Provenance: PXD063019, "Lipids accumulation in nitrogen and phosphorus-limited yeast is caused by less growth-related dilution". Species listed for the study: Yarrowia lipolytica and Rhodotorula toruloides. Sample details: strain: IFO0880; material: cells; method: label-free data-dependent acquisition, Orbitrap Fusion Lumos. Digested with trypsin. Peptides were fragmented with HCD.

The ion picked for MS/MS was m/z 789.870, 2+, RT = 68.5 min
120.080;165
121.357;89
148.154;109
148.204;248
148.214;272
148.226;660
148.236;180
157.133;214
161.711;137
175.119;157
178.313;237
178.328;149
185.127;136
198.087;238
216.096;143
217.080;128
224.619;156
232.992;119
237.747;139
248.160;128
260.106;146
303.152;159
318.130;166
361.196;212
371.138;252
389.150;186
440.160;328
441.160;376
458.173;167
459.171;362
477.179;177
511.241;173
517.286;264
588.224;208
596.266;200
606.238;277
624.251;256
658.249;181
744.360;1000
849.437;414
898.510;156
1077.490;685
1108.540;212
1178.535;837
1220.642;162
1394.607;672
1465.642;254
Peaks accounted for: imm. F = 120.080; a2 = 157.133; y1 = 175.119; b2 = 185.127; int SET = 318.130; y2 = 361.196; y4 = 517.286; y7 = 849.437; y8 = 1077.490; y9 = 1178.535; y11 = 1394.607; y12 = 1465.642
Rank 1: IASETC(nem)GFQGVWR (firm, 99%)
Modified residues: N-ethylmaleimide on C6
Monoisotopic mass: 1577.7297 Da
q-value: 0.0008